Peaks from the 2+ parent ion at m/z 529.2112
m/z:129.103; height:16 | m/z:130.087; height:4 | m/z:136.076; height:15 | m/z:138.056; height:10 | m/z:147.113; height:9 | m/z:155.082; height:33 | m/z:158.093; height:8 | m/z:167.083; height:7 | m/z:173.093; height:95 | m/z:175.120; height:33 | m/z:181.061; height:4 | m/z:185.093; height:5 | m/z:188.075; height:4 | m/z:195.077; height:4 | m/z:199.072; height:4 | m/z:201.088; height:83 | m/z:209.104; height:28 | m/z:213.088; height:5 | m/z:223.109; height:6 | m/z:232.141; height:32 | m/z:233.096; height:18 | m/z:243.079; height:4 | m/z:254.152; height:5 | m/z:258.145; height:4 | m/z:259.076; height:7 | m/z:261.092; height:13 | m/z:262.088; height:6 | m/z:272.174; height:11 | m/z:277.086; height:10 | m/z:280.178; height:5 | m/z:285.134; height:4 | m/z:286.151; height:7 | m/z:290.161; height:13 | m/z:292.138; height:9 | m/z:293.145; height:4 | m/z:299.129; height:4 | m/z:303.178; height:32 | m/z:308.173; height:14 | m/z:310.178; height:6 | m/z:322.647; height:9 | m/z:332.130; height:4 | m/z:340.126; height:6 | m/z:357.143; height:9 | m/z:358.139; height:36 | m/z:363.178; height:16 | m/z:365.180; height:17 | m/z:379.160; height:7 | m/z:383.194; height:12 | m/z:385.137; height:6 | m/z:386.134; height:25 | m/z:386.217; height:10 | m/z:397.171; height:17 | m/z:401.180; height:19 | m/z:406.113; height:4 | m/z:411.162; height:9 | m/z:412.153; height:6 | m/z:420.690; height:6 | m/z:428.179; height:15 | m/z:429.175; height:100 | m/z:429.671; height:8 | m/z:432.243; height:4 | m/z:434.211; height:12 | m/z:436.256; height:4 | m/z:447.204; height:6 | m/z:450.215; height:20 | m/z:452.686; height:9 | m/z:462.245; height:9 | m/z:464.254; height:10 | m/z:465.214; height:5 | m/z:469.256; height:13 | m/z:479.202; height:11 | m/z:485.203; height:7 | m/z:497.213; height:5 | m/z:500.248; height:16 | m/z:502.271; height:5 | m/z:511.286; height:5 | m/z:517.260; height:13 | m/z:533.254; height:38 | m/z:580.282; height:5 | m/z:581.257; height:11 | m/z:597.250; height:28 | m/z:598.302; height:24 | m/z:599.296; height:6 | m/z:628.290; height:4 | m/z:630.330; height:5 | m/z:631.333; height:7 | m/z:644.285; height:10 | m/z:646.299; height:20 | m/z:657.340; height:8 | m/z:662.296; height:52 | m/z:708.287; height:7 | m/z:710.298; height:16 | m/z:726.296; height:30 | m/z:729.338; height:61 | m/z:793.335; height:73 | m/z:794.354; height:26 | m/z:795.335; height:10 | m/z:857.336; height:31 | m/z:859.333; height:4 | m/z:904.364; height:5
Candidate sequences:
#1 AEMEM(+15.99)M(+15.99)AGR, 0.99
PTMs: oxidation on M5 and oxidation on M6 | Formula: C39H68N12O16S3 | Theoretical neutral mass: 1056.4038 Da | Mass error: +3.8 ppm | Share of listed intensity explained: 46% | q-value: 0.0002 | Measured neutral mass: 1056.408 Da | Order taken from the database: A1-E2
Fragment annotation: 175.120 = y1+, 232.141 = y2+, 303.178 = y3+, 450.215 = y4+, 597.250 = y5+, 299.129 = y5++, 726.296 = y6+, 857.336 = y7+, 429.175 = y7++, 201.088 = b2+, 332.130 = b3+, 158.093 = y1-NH3+, 286.151 = y3-NH3+, 386.217 = y4-CH4SO+, 533.254 = y5-CH4SO+, 662.296 = y6-CH4SO+, 708.287 = y6-H2O+, 793.335 = y7-CH4SO+, 397.171 = y7-CH4SO++, 173.093 = a2+, 497.213 = p-CH4SO++

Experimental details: Species sampled: Arabidopsis thaliana. Conditions of this sample: strain: Col-0; genotype: wild type; material: seedlings (cotyledons); treatment: none (no lincomycin); time: 6 days after sowing; extract: soluble protein fraction. Cleavage enzyme: trypsin. Which instrument? Q Exactive.